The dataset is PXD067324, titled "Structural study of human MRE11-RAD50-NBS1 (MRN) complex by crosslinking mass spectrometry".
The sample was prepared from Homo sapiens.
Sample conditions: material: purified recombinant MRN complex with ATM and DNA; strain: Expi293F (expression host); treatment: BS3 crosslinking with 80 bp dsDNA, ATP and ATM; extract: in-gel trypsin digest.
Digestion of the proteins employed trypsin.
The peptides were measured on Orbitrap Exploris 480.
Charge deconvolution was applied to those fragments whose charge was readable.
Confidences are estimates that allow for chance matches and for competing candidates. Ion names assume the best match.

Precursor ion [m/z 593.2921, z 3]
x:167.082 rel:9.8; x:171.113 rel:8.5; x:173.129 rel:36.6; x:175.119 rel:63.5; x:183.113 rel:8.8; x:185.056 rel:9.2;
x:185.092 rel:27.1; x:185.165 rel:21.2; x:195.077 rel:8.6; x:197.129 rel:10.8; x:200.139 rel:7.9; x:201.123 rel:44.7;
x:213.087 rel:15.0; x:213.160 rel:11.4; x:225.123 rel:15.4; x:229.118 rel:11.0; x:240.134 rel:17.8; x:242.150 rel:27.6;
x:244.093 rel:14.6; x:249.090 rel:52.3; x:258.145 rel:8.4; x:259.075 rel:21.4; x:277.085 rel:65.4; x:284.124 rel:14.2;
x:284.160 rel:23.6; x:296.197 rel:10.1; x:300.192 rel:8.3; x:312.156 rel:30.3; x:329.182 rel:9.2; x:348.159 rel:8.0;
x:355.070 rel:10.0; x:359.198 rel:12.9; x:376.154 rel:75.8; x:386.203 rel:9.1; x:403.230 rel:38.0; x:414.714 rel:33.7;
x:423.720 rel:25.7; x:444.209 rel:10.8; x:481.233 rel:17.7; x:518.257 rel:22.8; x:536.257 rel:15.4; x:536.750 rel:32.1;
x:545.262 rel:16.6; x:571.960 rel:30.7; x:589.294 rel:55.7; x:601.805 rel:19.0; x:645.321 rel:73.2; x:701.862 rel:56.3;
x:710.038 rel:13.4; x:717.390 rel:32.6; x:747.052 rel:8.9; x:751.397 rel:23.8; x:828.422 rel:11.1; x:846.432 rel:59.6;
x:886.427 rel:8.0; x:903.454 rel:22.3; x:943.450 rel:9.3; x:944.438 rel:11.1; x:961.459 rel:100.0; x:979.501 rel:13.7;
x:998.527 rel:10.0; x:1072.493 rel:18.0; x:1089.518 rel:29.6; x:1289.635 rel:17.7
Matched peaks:
* 173.129 = int IS-CO
* 175.119 = y1
* 183.113 = int IS-H2O
* 185.165 = int VI-CO
* 200.139 = int KA
* 201.123 = int IS
* 213.087 = b2-CH4SO
* 213.160 = int VI
* 229.118 = int EV
* 240.134 = int EK-H2O
* 242.150 = int LQ
* 244.093 = int QN[Deamidated]
* 249.090 = a2
* 258.145 = int EK
* 259.075 = b2-H2O
* 277.085 = b2
* 300.192 = int VIS
* 312.156 = b3-CH4SO
* 329.182 = int SLQ
* 348.159 = a3
* 359.198 = y6(2+)
* 376.154 = b3
* 386.203 = y3-NH3
* 403.230 = y3
* 414.714 = y7-H2O(2+)
* 423.720 = y7(2+)
* 444.209 = int SLQN[Deamidated]
* 481.233 = y8(2+)
* 518.257 = y4
* 536.257 = y9-H2O(2+)
* 536.750 = y9-NH3(2+)
* 545.262 = y9(2+)
* 571.960 = parent-CH4SO(3+)
* 589.294 = y5
* 601.805 = y10(2+)
* 645.321 = y11(2+)
* 701.862 = y12(2+)
* 717.390 = y6
* 751.397 = y13(2+)
* 828.422 = y7-H2O
* 846.432 = y7
* 943.450 = y8-H2O
* 944.438 = y8-NH3
* 961.459 = y8
* 1072.493 = y9-NH3
* 1089.518 = y9
* 1289.635 = y11
Shortlist: {"M[Oxidation]EVISLQN[Deamidated]EKADLDR": "high, 99%"}
Mass error: -1.1 ppm | Backbone bonds with an ion: 12 of 14 | From protein: DNA repair protein RAD50 (RAD50, Q92878) | Position in protein: 502-516 | Species: Homo sapiens | Residues the ladder does not order: M1-E2, L13-D14